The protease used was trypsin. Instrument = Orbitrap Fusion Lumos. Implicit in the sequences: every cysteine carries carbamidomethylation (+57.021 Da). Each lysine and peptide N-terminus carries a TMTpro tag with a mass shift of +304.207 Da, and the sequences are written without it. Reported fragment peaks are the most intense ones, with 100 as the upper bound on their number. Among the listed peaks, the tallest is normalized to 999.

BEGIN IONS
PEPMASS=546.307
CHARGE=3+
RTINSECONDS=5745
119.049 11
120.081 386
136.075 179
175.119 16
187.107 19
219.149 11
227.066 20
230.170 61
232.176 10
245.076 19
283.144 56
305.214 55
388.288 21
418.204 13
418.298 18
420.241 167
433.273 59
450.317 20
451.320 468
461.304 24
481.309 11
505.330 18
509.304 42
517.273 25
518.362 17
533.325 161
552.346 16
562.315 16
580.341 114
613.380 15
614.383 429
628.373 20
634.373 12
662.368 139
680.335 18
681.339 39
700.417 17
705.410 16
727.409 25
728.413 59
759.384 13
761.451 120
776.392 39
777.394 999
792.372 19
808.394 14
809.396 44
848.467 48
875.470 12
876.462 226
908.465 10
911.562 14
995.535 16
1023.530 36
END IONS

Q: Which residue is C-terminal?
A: K (lysine).

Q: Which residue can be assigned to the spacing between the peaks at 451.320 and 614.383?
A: The gap is 163.063, which matches tyrosine (Y), residue mass 163.063.

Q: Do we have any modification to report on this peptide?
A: None to report.

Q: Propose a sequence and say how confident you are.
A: DIEDVFYK
Estimated confidence: 0.99

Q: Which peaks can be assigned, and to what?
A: 120.081: imm. F, 136.075: imm. Y, 227.066: internal ED-H2O, 245.076: internal ED, 305.214: cleaved tag, 420.241: b1, 451.320: y1, 505.330: a2, 533.325: b2, 614.383: y2, 634.373: a3, 662.368: b3, 759.384: b4-H2O, 761.451: y3, 777.394: b4, 848.467: a5, 876.462: b5, 995.535: a6, 1023.530: b6
Probable second peptide in the scan: GFAFVQYVNER, charge 3, m/z 545.29; its peaks: 175.119: y1, 418.204: y3, 509.304: b2, 517.273: y4, 580.341: b3, 680.335: y5, 727.409: b4, 808.394: y6